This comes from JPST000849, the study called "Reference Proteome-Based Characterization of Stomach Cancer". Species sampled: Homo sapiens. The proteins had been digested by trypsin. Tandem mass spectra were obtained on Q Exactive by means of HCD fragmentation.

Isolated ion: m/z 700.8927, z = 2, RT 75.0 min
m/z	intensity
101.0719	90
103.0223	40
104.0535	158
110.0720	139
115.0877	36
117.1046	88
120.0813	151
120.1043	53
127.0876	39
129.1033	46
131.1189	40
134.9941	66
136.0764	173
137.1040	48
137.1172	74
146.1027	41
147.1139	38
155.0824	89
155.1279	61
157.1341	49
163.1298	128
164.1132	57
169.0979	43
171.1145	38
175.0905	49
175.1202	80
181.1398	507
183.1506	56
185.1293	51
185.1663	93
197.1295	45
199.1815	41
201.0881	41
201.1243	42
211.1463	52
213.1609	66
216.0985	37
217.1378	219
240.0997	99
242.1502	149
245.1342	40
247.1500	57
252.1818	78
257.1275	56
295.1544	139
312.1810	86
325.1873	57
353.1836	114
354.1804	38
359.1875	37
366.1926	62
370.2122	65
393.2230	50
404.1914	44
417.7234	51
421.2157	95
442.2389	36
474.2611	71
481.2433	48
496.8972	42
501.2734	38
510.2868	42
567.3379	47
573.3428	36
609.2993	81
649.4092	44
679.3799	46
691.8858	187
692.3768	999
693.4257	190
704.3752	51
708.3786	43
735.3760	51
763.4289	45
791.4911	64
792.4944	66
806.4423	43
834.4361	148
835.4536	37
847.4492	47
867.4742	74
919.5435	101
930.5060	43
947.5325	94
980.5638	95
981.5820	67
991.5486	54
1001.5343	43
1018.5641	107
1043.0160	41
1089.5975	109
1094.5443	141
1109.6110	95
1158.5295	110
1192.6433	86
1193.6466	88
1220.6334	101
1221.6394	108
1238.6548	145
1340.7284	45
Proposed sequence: R[Label:13C(6)]EELSNVLAAMR[Label:13C(6)]
ID confidence: firm, 99%
Not ruled out: n/a
Monoisotopic mass: 1399.7644 Da
Precursor error: +4.6 ppm
Matched intensity: 53%
Backbone bonds with an ion: 10 of 11
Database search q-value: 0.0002
Protein: Large ribosomal subunit protein eL36 (RPL36, Q9Y3U8)
Protein positions: 87-98
Taxon: Homo sapiens
Measured neutral mass: 1399.771 Da
Marked peaks: precursor-NH3++ = 692.3768, y1 = 181.1398, precursor-H2O++ = 691.8858, imm(M) = 104.0535, b7 = 834.4361, y11 = 1238.6548, y2-NH3 = 295.1544, y1-H2O = 163.1298, b10 = 1089.5975, y11-NH3 = 1221.6394, b9 = 1018.5641, b11 = 1220.6334, b3 = 421.2157, y9 = 980.5638, y10 = 1109.6110, b8 = 947.5325, internal VL-CO = 185.1663, a11 iso1 = 1193.6466, a11 = 1192.6433, y2 = 312.1810, y8 = 867.4742, b8++ = 474.2611, internal VL = 213.1609, y3-NH3 = 366.1926, y6-NH3++ = 325.1873, y1-NH3 = 164.1132, b7++ = 417.7234, b6 = 735.3760, internal LA = 185.1293, a3 = 393.2230, internal LA-CO = 157.1341, y5 = 567.3379, y7-NH3 = 763.4289, b3-NH3 = 404.1914, a7 = 806.4423, b8-NH3 = 930.5060, b9-NH3 = 1001.5343, internal LS = 201.1243, b9-NH3++ = 501.2734, b6-H2O++ = 359.1875